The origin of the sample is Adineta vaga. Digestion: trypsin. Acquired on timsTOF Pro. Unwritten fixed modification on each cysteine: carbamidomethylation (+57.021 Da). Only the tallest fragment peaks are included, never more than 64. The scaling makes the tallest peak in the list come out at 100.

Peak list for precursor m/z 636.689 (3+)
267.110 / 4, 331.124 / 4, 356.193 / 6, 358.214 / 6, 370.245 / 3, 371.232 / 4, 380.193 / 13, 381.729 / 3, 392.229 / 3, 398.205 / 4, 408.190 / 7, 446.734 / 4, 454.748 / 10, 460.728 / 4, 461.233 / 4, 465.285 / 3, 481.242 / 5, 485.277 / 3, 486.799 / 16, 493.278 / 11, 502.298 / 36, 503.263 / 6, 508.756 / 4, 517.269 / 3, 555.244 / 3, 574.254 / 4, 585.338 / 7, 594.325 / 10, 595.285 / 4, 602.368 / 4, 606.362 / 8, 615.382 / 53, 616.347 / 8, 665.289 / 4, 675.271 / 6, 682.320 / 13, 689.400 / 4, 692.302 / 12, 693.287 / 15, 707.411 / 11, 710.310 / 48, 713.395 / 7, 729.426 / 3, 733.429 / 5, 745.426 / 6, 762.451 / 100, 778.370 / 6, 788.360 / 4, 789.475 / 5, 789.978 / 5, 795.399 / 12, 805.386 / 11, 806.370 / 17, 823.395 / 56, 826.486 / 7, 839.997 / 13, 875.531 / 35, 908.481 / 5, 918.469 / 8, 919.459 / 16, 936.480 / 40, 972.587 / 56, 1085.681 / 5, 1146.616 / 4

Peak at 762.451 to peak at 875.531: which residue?
The gap equals 113.080 and corresponds to leucine or isoleucine (L/I), which has a residue mass of 113.084.

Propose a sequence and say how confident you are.
  DNTLEHLLPLFLNQLK (0.99)

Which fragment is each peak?
762.45	y6
972.59	y8
823.40	b7
615.38	y5
710.31	b6
936.48	b8
502.30	y4
875.53	y7
806.37	b7-NH3
919.46	b8-NH3
486.80	y8(2+)
693.29	b6-NH3
840.00	y14(2+)
682.32	a6
380.19	internal LEH
692.30	b6-H2O
795.40	a7
493.28	internal LEHL
805.39	b7-H2O
918.47	b8-H2O
713.40	internal PLFLNQ
585.34	internal PLFLN
503.26	internal FLNQ
356.19	internal LNQ
358.21	internal PLF
745.43	y6-NH3
789.98	y13(2+)+i
1085.68	y9
481.24	internal TLEH
789.48	y13(2+)
908.48	a8
1146.62	b10
508.76	b9-NH3(2+)
331.12	b3
371.23	y3-NH3
267.11	internal EH
381.73	y6(2+)
517.27	b9(2+)
555.24	b5-H2O
370.25	y3-H2O

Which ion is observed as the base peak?
Identity of m/z 762.451: y6 - the last 6 residues (FLNQLK), charge 1+.

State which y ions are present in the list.
y4, y5, y6, y7, y8, y9, y13 and y14.

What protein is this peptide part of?
Protein HGH1 homolog (EDS130_LOCUS9870, A0A813ZQG0, Adineta ricciae), residues 361 to 376; the same sequence is also encoded elsewhere (other genes: 14).